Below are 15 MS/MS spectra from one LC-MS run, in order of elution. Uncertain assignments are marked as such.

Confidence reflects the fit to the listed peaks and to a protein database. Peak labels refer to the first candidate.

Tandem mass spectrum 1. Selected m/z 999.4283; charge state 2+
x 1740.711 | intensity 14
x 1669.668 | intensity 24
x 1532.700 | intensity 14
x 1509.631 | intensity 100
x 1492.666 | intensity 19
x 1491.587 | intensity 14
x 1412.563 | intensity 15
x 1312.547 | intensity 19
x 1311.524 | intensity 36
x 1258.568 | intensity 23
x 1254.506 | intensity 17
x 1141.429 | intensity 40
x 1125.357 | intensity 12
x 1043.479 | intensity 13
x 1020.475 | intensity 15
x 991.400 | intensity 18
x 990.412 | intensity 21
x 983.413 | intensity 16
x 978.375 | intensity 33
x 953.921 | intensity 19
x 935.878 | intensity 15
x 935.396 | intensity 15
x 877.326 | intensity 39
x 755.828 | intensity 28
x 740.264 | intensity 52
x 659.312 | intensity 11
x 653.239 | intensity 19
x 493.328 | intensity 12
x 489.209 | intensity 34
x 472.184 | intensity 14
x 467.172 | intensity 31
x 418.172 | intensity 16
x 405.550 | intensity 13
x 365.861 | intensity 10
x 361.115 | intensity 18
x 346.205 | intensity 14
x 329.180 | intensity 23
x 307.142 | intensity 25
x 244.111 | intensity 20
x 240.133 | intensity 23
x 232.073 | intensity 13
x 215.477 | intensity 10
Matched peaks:
232.073,int AC[+57.0215]
240.133,b2-H2O
307.142,y2
329.180,b3
361.115,int EAC[+57.0215]
467.172,y3
472.184,b4-NH3
489.209,b4
653.239,y5
740.264,y6
877.326,y7
935.396,y16++
978.375,y8
990.412,p-H2O++
1020.475,b9
1141.429,y9
1254.506,y10
1258.568,b11
1311.524,y11
1412.563,y12
1509.631,y13
1669.668,y14
1740.711,y15
Possible peptides:
1. KEAC[+57.0215]PTGLYTHSGEC[+57.0215]C[+57.0215]K (prob. 99%)
PTMs: carbamidomethylation on C4, carbamidomethylation on C15 and carbamidomethylation on C16; Molecular formula: C81H128N24O29S3; Explained intensity: 69%

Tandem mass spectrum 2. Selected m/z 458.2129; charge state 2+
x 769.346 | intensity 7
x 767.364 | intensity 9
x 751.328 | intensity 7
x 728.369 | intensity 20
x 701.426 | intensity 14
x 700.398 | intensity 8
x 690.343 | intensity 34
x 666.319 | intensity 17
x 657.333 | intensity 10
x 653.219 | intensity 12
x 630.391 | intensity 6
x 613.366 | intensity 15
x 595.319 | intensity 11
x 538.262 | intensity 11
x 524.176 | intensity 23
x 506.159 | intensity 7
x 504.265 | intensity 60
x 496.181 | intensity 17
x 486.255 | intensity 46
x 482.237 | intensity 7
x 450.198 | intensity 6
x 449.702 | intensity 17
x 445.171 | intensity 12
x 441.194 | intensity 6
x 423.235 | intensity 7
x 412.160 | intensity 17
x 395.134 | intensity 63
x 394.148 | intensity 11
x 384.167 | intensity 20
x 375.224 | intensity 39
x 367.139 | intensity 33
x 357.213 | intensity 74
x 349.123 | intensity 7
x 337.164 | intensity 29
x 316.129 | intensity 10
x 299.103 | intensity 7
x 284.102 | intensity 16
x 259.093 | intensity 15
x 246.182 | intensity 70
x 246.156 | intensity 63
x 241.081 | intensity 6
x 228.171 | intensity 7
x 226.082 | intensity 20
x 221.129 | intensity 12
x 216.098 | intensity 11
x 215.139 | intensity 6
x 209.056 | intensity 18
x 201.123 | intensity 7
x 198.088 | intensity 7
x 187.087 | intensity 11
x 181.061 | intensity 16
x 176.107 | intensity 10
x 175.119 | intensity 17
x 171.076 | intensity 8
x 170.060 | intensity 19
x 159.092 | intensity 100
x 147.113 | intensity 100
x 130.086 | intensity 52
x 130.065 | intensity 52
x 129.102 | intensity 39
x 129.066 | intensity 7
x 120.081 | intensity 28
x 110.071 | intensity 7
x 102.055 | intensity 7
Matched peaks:
102.055,imm(E)
129.102,y1-H2O
130.086,y1-NH3
147.113,y1
159.092,imm(W)
198.088,a2
209.056,b2-NH3
226.082,b2
228.171,y2-H2O
241.081,int EE-H2O
246.182,y2
259.093,int EE
316.129,int WE
337.164,y5-NH3++
357.213,y3-H2O
375.224,y3
384.167,a3
394.148,b3-H2O
395.134,b3-NH3
412.160,b3
445.171,int WEE
449.702,p-NH3++
486.255,y4-H2O
504.265,y4
524.176,b4-NH3
653.219,b5-NH3
690.343,y5
Possible peptides:
1. [-18.0106]-ENWEEVK (prob. 70%)

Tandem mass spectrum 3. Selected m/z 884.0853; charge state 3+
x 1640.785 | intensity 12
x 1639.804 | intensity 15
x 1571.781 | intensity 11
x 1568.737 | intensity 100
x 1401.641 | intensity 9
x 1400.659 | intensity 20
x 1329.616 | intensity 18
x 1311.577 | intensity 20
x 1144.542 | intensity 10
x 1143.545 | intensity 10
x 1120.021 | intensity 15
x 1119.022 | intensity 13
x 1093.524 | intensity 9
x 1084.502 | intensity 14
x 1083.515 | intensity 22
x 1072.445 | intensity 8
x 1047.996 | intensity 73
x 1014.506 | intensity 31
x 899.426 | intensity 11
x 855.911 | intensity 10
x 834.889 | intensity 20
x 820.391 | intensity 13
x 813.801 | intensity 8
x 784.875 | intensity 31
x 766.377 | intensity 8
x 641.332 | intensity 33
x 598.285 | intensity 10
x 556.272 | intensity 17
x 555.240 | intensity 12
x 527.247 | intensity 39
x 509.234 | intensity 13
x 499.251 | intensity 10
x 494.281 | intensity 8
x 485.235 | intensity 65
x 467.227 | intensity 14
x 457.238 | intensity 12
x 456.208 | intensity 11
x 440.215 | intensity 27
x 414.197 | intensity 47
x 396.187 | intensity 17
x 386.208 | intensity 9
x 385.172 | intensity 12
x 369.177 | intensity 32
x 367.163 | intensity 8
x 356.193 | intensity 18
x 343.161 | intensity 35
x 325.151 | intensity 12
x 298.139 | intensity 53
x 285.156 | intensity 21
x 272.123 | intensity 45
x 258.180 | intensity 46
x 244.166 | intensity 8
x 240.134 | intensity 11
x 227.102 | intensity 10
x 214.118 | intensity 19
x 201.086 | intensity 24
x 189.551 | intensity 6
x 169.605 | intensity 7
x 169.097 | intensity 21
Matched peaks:
169.097,int AP
201.086,int AE
214.118,int AAA
227.102,int EP
240.134,int AAP
244.166,y2
272.123,b3
285.156,int AAAA
298.139,int PAE
325.151,b4-H2O
343.161,b4
369.177,int APAE
385.172,int PAES
396.187,b5-H2O
414.197,b5
456.208,int PAESA
457.238,a6
467.227,b6-H2O
485.235,b6
527.247,int PAESAA
555.240,int PAAGEE
556.272,b7
784.875,y15++
820.391,y16++
855.911,y17++
899.426,y18++
1014.506,y9
1047.996,y21++
1083.515,y22++
1119.022,y23++
1143.545,y10
1144.542,y10 isotope
1329.616,y12
1400.659,y13
1568.737,y15
Possible peptides:
1. AAEAAAAPAESAAPAAGEEPSKEEGE[+14.0157]PK (prob. 25%)
2. AAEAAAAPAESAAPAAGEEPSKEE[+14.0157]GEPK (prob. 25%)
3. AAEAAAAPAESAAPAAGEEPSKE[+14.0157]EGEPK (prob. 25%)
4. AAEAAAAPAESAAPAAGEEPSKEEGEPK[+14.0157] (prob. 10%)
These differ only in where the modification sits.

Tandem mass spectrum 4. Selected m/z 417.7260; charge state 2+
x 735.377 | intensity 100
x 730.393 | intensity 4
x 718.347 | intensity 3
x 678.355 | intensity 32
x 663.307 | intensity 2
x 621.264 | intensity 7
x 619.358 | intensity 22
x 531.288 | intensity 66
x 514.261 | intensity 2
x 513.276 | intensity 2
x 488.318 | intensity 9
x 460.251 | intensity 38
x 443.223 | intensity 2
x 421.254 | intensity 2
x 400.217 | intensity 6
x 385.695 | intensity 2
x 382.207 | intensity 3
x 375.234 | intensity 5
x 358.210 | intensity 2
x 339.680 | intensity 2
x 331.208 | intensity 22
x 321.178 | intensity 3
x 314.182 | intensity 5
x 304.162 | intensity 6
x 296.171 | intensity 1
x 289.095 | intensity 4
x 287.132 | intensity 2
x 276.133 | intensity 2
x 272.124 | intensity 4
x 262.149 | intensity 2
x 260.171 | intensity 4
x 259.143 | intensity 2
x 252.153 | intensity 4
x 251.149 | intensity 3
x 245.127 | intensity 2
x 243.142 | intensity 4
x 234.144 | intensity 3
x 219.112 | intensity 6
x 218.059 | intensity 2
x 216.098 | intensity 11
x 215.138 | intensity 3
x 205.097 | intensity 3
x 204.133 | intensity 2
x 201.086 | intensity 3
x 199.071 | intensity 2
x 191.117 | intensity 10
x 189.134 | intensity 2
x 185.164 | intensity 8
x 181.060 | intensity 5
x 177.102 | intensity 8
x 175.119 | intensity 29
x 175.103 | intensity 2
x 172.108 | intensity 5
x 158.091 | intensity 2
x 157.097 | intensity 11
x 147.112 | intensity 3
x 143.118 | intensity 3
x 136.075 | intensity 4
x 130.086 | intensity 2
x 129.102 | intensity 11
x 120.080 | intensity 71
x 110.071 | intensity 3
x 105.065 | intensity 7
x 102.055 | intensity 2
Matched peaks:
102.055,imm(E)
120.080,imm(F)
129.102,a2
157.097,b2
172.108,y1-NH3
177.102,int GF-CO
189.134,y1
191.117,int FA-CO
201.086,int AE
205.097,int GF
219.112,int FA
243.142,y2-NH3
260.171,y2
272.124,int AEA
276.133,int GFA
304.162,b3
314.182,y3-NH3
331.208,y3
339.680,y6++
443.223,y4-NH3
460.251,y4
513.276,y5-H2O
514.261,y5-NH3
531.288,y5
678.355,y6
718.347,y7-NH3
735.377,y7
Possible peptides:
1. VGFAEAAR[+14.0157] (prob. 75%)

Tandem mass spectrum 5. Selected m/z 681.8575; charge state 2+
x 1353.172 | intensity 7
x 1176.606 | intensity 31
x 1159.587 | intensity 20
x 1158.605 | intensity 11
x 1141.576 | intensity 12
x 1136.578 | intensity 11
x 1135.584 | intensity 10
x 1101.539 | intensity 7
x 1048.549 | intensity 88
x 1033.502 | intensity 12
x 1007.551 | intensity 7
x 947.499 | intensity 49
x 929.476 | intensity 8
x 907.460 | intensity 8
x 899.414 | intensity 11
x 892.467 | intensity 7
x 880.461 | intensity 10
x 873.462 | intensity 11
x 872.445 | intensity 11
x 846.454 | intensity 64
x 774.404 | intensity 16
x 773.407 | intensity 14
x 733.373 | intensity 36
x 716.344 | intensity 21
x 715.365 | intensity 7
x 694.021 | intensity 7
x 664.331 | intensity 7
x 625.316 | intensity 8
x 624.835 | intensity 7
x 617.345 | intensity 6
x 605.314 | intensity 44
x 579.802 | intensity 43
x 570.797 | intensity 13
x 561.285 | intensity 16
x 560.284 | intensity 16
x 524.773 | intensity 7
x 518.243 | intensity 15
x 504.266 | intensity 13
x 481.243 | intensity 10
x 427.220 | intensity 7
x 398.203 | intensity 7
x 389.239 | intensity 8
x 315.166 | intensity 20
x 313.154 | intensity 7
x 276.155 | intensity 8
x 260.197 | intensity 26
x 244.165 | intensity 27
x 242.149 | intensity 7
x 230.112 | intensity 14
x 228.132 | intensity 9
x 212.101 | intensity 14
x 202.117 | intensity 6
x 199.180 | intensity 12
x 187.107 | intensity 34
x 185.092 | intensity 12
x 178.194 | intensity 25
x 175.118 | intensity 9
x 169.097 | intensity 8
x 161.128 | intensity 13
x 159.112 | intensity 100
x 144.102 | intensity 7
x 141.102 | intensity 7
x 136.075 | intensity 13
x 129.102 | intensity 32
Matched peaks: no assignments
Possible peptides: no peptide assigned

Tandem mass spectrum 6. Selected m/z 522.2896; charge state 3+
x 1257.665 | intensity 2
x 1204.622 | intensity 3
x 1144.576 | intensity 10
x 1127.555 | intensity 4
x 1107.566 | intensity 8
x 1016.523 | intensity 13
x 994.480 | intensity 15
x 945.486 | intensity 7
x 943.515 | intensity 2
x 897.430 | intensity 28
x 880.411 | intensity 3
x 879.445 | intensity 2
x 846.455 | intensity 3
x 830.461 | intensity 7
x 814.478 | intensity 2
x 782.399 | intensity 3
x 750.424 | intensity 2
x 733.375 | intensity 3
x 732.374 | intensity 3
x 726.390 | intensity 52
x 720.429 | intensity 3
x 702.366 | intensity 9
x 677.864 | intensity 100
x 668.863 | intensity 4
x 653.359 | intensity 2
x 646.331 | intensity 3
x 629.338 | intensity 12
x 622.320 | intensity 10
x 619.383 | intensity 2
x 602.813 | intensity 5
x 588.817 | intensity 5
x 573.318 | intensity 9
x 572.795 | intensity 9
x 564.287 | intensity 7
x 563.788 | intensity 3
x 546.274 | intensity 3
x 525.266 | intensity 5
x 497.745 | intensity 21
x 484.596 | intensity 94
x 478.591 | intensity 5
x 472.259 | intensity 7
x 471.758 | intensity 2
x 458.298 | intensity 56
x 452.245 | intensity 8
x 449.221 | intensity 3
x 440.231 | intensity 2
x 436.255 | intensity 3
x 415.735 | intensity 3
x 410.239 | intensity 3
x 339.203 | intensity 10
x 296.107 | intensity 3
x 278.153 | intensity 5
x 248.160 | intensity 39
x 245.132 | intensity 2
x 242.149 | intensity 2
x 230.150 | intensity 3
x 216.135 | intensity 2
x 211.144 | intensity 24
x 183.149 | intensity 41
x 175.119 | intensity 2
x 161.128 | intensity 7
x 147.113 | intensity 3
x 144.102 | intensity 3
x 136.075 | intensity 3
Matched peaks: no assignments
Possible peptides: not identified

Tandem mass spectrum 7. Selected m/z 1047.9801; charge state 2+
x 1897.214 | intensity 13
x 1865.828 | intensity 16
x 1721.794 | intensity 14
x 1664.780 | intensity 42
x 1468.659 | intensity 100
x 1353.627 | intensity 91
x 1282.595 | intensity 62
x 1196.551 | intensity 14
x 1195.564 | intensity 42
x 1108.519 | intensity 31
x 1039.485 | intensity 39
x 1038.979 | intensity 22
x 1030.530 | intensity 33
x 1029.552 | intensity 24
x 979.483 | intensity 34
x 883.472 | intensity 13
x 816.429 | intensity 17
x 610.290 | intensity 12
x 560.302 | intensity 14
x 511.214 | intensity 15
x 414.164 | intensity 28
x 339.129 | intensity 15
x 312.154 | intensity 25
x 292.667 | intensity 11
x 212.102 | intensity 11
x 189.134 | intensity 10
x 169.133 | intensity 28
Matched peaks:
189.134,y1
212.102,b2-H2O
312.154,int PVD
414.164,b5-NH3
511.214,b6-NH3
560.302,y4
610.290,b7-NH3
816.429,y6
979.483,y7
1038.979,p-H2O++
1039.485,p-NH3++
1108.519,y8
1195.564,y9
1282.595,y10
1353.627,y11
1468.659,y12
1664.780,y14
1721.794,y15
1865.828,y17
Possible peptides:
1. QTSGGPVDASSEYQQELER[+14.0157] (prob. 75%)
2. QTSGGPVDASSEYQQE[+14.0157]LER (prob. 5%)
3. QTSGGPVDASSEYQQELE[+14.0157]R (prob. 5%)
These differ only in where the modification sits.

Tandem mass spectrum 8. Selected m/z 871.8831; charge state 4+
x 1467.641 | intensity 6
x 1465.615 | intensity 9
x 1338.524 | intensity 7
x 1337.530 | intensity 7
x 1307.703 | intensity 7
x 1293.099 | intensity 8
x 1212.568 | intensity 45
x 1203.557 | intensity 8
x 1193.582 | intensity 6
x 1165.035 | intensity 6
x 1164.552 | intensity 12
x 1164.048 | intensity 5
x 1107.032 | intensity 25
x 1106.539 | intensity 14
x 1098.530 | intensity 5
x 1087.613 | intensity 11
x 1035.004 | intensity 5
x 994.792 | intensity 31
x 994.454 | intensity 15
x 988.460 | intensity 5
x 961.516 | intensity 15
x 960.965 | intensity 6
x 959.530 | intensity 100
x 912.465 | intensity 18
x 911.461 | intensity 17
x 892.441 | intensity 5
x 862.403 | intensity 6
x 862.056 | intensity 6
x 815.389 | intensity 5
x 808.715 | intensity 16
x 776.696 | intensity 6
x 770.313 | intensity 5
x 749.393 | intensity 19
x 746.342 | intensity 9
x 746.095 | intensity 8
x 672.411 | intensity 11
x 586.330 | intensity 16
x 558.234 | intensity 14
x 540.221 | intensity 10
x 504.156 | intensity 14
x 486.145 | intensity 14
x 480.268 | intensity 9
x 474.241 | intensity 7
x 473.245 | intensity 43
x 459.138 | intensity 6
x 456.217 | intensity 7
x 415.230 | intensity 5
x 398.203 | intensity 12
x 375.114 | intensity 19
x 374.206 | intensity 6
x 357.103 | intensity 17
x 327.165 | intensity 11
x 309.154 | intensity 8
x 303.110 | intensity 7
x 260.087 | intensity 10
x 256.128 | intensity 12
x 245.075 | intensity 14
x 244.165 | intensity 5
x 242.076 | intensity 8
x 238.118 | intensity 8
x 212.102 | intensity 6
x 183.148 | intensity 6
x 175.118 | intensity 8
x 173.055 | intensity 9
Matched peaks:
173.055,b2
175.118,y1
238.118,int PGT-H2O
242.076,b3-H2O
245.075,int DE
256.128,int PGT
260.087,b3
303.110,int AAC[+57.0215]
327.165,int PGTA
357.103,b4-H2O
374.206,int PLY
375.114,b4
398.203,int PGTAA
456.217,y4-NH3
473.245,y4
480.268,y8++
486.145,b5-H2O
504.156,b5
558.234,int PGTAAC[+57.0215]
586.330,y5
749.393,y6
808.715,y21+++
862.056,y22+++
892.441,y15++
959.530,y8
960.965,y16++
994.454,y27+++
994.792,y27+++ isotope
1087.613,y9
1106.539,y19++
1107.032,y19++ isotope
1164.048,y20++
1164.552,y20++ isotope
1203.557,y21-H2O++
1212.568,y21++
1307.703,y11
Possible peptides:
1. DGSDEPGTAAC[+57.0215]PN[+0.9840]GSFHC[+57.0215]TNTGYKPLYIPSNR (prob. 95%)
PTMs: carbamidomethylation on C11, deamidation on N13 and carbamidomethylation on C18; Molecular formula: C147H218N42O53S2; Explained intensity: 73%

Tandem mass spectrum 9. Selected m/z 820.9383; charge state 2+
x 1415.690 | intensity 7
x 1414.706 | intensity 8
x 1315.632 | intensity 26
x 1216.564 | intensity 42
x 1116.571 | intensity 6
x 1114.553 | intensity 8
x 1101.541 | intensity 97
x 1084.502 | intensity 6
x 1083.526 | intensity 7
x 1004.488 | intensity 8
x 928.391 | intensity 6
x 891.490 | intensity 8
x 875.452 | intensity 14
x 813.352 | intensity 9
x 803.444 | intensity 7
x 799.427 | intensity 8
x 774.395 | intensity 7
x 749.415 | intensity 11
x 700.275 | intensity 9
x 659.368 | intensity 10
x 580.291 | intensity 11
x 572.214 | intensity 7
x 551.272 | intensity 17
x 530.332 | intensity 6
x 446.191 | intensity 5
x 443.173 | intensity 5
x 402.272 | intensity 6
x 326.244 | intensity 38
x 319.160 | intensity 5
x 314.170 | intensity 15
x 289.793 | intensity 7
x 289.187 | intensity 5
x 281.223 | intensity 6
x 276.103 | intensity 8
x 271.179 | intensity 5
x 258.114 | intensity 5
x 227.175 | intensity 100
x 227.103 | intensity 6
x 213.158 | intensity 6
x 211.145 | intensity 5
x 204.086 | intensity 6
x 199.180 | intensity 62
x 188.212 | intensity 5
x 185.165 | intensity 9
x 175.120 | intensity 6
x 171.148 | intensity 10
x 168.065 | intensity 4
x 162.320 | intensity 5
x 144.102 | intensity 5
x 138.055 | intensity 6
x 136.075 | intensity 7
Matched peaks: no assignments
Possible peptides: no peptide assigned

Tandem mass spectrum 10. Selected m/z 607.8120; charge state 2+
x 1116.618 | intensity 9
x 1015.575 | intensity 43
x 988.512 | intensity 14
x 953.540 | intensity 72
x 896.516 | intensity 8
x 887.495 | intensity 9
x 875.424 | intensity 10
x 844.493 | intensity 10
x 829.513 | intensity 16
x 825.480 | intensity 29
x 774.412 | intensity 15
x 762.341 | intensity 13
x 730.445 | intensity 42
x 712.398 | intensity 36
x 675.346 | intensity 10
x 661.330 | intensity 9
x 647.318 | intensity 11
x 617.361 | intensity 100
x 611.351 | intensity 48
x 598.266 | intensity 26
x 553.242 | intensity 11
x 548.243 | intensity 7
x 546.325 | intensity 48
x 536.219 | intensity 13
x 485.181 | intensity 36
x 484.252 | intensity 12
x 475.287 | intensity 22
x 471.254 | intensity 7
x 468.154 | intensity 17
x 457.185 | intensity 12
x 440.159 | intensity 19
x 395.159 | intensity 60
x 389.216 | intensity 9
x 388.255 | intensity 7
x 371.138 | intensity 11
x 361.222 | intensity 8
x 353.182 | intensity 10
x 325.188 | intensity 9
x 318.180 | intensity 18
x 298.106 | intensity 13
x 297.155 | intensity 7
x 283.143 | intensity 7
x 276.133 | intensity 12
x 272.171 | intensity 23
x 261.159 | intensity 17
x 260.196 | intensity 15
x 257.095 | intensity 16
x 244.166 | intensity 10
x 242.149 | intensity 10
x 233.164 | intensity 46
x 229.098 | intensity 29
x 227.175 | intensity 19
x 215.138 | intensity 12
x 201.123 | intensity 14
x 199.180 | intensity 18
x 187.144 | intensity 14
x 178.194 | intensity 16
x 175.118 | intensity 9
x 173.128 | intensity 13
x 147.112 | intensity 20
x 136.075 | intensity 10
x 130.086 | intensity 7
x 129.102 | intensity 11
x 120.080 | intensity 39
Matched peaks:
129.102,y1-H2O
130.086,y1-NH3
147.112,y1
229.098,a2
257.095,b2
260.196,y2
371.138,b3
388.255,y3
457.185,a4
468.154,b4-NH3
471.254,y9-NH3++
475.287,y4
485.181,b4
546.325,y5
598.266,b5
617.361,y6
730.445,y7
844.493,y8
Possible peptides:
1. C[+39.9949]LNNLAASQLK (prob. 75%)

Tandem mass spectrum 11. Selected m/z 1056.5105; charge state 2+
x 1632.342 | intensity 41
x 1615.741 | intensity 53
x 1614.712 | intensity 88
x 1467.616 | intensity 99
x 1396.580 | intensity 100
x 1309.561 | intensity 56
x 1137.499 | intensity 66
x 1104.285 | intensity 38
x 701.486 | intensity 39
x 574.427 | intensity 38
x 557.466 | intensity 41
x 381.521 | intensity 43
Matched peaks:
1137.499,y11
1309.561,y13
1396.580,y14
1467.616,y15
Possible peptides:
1. GLTLLFASGDSGAGC[+57.0215]WSVSGR[+14.0157] (prob. 35%)

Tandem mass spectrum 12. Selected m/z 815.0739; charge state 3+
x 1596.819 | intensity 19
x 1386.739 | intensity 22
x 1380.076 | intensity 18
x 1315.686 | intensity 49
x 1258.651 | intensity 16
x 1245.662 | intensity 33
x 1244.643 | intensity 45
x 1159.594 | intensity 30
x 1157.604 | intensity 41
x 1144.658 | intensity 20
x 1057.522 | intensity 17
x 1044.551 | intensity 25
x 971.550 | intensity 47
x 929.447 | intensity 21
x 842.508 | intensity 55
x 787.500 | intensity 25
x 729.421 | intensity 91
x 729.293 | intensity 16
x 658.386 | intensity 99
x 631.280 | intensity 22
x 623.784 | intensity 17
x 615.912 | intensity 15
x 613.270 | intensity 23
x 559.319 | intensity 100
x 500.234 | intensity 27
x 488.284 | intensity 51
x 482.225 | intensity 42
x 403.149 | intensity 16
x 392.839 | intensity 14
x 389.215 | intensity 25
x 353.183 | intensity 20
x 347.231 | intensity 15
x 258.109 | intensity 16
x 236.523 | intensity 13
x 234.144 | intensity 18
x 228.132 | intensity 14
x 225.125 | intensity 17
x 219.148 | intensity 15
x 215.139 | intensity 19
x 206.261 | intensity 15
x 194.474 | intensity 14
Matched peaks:
215.139,a2
225.125,b2-H2O
228.132,int VQ
258.109,int QE
353.183,b3-H2O
389.215,y3
482.225,b4-H2O
488.284,y4
500.234,b4
559.319,y5
613.270,b5-H2O
631.280,b5
658.386,y6
729.421,y7
842.508,y8
929.447,b8
971.550,y9
1157.604,y11
1244.643,y12
1315.686,y13
1386.739,y14
Possible peptides:
1. ELQEMVQAQAASGEELAVAVAE[+14.0157]R (prob. 65%)
2. ELQEMVQAQAASGEELAVAVAER[+14.0157] (prob. 25%)
These differ only in where the modification sits.

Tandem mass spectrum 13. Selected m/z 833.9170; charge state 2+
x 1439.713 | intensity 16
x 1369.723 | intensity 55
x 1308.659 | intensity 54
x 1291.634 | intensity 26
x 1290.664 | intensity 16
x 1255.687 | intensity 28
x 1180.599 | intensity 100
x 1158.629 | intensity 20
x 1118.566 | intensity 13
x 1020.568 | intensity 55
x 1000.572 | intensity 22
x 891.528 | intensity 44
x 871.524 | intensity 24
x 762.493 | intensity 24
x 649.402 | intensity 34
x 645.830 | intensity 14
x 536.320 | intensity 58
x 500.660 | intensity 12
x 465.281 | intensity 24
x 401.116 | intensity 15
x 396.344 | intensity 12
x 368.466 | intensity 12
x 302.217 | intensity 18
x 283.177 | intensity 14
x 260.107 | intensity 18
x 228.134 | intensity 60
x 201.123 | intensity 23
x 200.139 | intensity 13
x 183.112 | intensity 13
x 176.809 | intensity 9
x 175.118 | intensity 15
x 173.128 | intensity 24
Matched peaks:
200.139,a3
228.134,b3
260.107,int MQ
302.217,y2
465.281,y3
536.320,y4
645.830,y10-H2O++
649.402,y5
762.493,y6
891.528,y7
1020.568,y8
1180.599,y9
1291.634,y10-NH3
1308.659,y10
Possible peptides:
1. GGLMQC[+57.0215]EELIAYLR[+14.0157] (prob. 50%)

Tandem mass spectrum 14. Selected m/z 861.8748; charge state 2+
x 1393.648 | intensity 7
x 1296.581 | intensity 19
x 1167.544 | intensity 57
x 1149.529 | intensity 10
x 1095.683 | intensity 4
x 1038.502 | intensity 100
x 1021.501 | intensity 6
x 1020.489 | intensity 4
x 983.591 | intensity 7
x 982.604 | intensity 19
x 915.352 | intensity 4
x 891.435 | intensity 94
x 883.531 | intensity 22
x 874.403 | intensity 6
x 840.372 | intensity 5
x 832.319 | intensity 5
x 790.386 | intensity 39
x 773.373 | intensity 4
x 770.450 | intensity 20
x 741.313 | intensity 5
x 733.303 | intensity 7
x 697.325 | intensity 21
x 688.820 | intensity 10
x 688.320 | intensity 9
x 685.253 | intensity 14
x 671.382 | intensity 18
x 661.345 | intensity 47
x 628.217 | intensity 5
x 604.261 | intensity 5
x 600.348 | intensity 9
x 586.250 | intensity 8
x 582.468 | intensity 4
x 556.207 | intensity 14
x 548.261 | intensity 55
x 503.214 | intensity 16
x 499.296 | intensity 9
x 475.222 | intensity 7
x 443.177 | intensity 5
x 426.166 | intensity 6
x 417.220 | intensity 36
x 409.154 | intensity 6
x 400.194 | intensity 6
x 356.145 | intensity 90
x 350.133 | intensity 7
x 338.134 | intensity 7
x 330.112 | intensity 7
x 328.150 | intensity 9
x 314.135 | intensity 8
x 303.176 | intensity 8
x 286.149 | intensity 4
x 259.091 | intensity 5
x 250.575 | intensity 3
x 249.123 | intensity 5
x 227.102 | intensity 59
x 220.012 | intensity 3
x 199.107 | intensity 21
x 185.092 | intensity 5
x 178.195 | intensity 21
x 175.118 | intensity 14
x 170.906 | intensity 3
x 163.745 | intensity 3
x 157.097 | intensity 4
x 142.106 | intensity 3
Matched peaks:
157.097,int SP-CO
175.118,y1
185.092,int SP
199.107,int PE-CO
227.102,int PE
249.123,int FT
259.091,int EE
286.149,y2-NH3
303.176,y2
314.135,int SPE
330.112,b3
338.134,int PEE-H2O
356.145,int PEE
400.194,y3-NH3
409.154,b4-H2O
417.220,y3
443.177,int SPEE
475.222,int TEIM
503.214,int PEEF
548.261,y4
556.207,b5
604.261,int PEEFT
661.345,y5
685.253,b6
688.320,y11-H2O++
688.820,y11-H2O++ isotope
697.325,y11++
733.303,int PEEFTE
790.386,y6
832.319,b7
874.403,y7-NH3
891.435,y7
915.352,b8-H2O
1020.489,y8-H2O
1038.502,y8
1149.529,y9-H2O
1167.544,y9
1296.581,y10
1393.648,y11
Possible peptides:
1. C[+39.9949]VSPEEFTEIMNQR (prob. 70%)

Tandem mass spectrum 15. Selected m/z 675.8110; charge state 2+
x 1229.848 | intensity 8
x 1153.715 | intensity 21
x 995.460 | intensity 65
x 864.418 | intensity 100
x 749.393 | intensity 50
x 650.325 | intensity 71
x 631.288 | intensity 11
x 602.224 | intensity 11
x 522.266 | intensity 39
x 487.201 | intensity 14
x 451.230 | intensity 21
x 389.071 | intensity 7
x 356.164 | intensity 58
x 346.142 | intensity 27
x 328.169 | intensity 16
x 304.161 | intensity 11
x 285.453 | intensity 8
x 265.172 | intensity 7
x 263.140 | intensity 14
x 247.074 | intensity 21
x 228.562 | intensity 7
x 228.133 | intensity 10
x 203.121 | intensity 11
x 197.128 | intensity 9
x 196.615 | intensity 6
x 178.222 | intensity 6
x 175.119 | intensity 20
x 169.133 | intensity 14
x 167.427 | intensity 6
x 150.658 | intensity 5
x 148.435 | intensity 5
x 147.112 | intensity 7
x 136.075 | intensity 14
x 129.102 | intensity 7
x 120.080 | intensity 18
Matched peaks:
120.080,imm(F)
175.119,y1
228.133,int VQ
247.074,int MD
304.161,y2
328.169,a3
346.142,int VMD
356.164,b3
451.230,y3
487.201,b4
522.266,y4
602.224,b5
650.325,y5
749.393,y6
864.418,y7
995.460,y8
Possible peptides:
1. C[+39.9949]LVMDVQAFER (prob. 70%)

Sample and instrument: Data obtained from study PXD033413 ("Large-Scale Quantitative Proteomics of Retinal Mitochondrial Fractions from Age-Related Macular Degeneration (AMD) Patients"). organism=Homo sapiens. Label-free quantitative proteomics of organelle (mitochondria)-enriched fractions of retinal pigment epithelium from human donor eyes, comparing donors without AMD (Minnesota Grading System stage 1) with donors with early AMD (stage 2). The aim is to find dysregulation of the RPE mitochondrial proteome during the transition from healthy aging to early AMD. Experimental condition: material: retinal pigment epithelium, organelle-enriched fraction; clinical group: no AMD (Minnesota Grading System stage 1). Proteins were proteolysed with trypsin. Measured on Orbitrap Fusion Lumos.